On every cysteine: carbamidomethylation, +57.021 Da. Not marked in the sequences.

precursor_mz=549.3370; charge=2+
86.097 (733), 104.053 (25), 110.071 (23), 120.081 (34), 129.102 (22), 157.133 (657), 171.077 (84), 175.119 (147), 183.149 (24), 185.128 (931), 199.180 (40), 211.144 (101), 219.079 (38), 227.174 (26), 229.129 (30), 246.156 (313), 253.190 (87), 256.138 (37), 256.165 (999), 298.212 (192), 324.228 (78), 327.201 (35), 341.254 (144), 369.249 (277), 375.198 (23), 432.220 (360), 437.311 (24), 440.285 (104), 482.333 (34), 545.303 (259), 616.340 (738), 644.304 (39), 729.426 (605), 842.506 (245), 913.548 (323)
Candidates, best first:
* ALALIALGEAR 99%
Modifications: none
Chemical formula: C49H88N14O14
From protein: Uncharacterized protein (CCNA_03102, A0A0H3CCD8)
Position in protein: 114-124
Order not fixed by the main ion series: A1-L2
What each peak is:
- immonium L/I, 86.10
- a2, 157.13
- y1, 175.12
- b2, 185.13
- internal-LI-CO, 199.18
- internal-LI, 227.17
- y2-NH3, 229.13
- y2, 246.16
- b3, 256.17
- internal-LAL, 298.21
- a4, 341.25
- b4, 369.25
- y3, 375.20
- y4, 432.22
- b5, 482.33
- y5, 545.30
- y6, 616.34
- y7, 729.43
- y8, 842.51
- y9, 913.55

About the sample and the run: The sample was taken from Caulobacter vibrioides. Conditions of this sample: strain: NA1000 derivative; material: cells; extract: anti-FLAG co-immunoprecipitation after formaldehyde crosslinking. Digestion protease: trypsin. Fragmentation was carried out by HCD, with Q Exactive Plus as the instrument.